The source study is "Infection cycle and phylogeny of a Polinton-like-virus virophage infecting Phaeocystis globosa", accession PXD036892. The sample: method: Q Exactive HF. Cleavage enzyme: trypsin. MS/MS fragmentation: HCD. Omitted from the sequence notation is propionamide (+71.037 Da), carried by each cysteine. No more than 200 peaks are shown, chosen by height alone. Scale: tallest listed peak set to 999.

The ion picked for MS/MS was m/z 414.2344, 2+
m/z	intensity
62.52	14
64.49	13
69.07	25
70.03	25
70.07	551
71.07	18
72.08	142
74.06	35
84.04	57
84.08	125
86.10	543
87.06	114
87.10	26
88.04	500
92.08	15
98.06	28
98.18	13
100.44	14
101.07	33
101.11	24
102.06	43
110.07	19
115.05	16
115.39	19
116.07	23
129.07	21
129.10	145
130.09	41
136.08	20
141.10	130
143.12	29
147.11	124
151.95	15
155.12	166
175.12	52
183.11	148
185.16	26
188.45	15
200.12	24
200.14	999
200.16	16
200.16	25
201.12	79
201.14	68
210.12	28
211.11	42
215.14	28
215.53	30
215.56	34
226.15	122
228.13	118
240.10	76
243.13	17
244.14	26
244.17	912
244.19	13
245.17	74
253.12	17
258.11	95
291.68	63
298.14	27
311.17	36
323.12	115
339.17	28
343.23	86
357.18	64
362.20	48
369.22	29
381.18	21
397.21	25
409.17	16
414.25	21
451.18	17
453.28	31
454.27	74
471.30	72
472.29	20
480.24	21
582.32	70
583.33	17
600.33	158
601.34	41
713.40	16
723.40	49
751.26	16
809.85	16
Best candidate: NIEQVPK - near certain
Modified residues: none; Molecular formula: C36H62N10O12; Monoisotopic mass: 826.4549 Da; Explained intensity: 70%; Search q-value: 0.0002; Observed mass: 826.454 Da; Order not shown by the fragments: none
Peak annotations: y1+ 147.11, y2+ 244.17, y3+ 343.23, y4+ 471.30, y5+ 600.33, y6+ 713.40, b2+ 228.13, b3+ 357.18, y1-H2O+ 129.10, y1-NH3+ 130.09, y2-H2O+ 226.15, y4-H2O+ 453.28, y4-NH3+ 454.27, y5-H2O+ 582.32, b2-H2O+ 210.12, b2-NH3+ 211.11, b3-H2O+ 339.17, a1+ 87.06, a2+ 200.14, IE-CO internal 215.14, EQ-H2O internal 240.10, IE internal 243.13, EQ internal 258.11, immonium P 70.07, immonium V 72.08, immonium E-H2O 84.04, immonium K-NH3 84.08, immonium L/I 86.10, immonium Q 101.07, immonium K 101.11, immonium E 102.06, immonium P 13C 71.07, immonium L/I 13C 87.10, y2+ 13C 245.17, y4+ 13C 472.29, y5-H2O+ 13C 583.33, y5+ 13C 601.34